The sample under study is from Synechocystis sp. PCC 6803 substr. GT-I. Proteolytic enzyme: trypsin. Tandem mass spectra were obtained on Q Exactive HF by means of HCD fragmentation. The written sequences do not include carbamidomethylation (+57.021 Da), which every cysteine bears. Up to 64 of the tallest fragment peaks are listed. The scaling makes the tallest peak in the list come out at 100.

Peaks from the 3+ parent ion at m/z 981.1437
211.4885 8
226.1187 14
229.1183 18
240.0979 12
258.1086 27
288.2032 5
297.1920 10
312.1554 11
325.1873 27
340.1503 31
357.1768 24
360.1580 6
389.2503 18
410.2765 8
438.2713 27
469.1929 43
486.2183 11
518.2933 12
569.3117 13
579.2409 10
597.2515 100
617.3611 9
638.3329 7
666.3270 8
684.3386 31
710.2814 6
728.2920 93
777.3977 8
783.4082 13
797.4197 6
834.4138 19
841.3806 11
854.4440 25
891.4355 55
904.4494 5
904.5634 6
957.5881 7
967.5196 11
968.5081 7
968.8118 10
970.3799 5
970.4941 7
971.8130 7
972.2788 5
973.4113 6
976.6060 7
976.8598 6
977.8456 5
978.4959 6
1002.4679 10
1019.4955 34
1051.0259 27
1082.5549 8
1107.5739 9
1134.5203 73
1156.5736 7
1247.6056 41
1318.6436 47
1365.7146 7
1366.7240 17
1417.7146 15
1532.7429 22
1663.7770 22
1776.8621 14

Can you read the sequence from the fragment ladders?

Taking the precursor at m/z 981.1437 with its charge of 3+, we get a neutral mass of 2940.409 Da.

From a start of water plus a proton (19.018), the y ions read from the C-terminal end:
y2 288.2032: +269.1854 = perhaps L/I + R (order unknown)
y3 389.2503: +101.0471 = T
y4 518.2933: +129.0430 = E
y5 617.3611: +99.0678 = V
y6 777.3977: +160.0366 = C(+57.02)
y7 834.4138: +57.0161 = G
y8 891.4355: +57.0217 = G
y9 1019.4955: +128.0600 = Q
y10 1134.5203: +115.0248 = D
y11 1247.6056: +113.0853 = L/I
y12 1318.6436: +71.0380 = A
y13 1417.7146: +99.0710 = V
y14 1532.7429: +115.0283 = D
y15 1663.7770: +131.0341 = M
y16 1776.8621: +113.0851 = L/I
Interval from the last y ion to the full peptide (MH+): 1164.55 = a gap that this step does not resolve

b series, N-terminal end first, starting from the mass of a proton (1.007):
b(n) 340.1503: +339.1430 = a gap that this step does not resolve
b(n) 469.1929: +129.0426 = E
b(n) 597.2515: +128.0586 = Q
b(n) 728.2920: +131.0405 = M
b(n) 841.3806: +113.0886 = L/I

Joining the ladders at b 841.3806 and y 1776.8621: 324.18 = a gap that this step does not resolve

What the steps support is (339.1430 Da)EQML(324.18 Da)LMDVALDQGGCVET(269.1854 Da); they leave the rest open. L is written for L/I.

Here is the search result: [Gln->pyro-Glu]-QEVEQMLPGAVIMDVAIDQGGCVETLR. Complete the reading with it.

The gap of 339.1430 is [Gln->pyro-Glu]-QEV, calculated 339.143.
The gap of 324.18 is PGAV, calculated 324.180.
The gap of 269.1854 is LR, calculated 269.185.
Its calculated mass is 2940.403 Da, and the precursor gives 2940.409.

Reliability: 0.99
Fragment annotation:
226.1187	int. PGA
229.1183	int. EV
240.0979	int. EQ-H2O
258.1086	int. EQ
288.2032	y2
312.1554	a3
325.1873	int. PGAV
340.1503	b3
357.1768	int. VEQ
360.1580	int. IMD
389.2503	y3
438.2713	int. PGAVI
469.1929	b4
486.2183	int. EVEQ
518.2933	y4
569.3117	int. PGAVIM
579.2409	b5-H2O
597.2515	b5
617.3611	y5
710.2814	b6-H2O
728.2920	b6
777.3977	y6
834.4138	y7
841.3806	b7
891.4355	y8
1002.4679	y9-NH3
1019.4955	y9
1051.0259	y20^2+
1107.5739	y21^2+
1134.5203	y10
1247.6056	y11
1318.6436	y12
1417.7146	y13
1532.7429	y14
1663.7770	y15
1776.8621	y16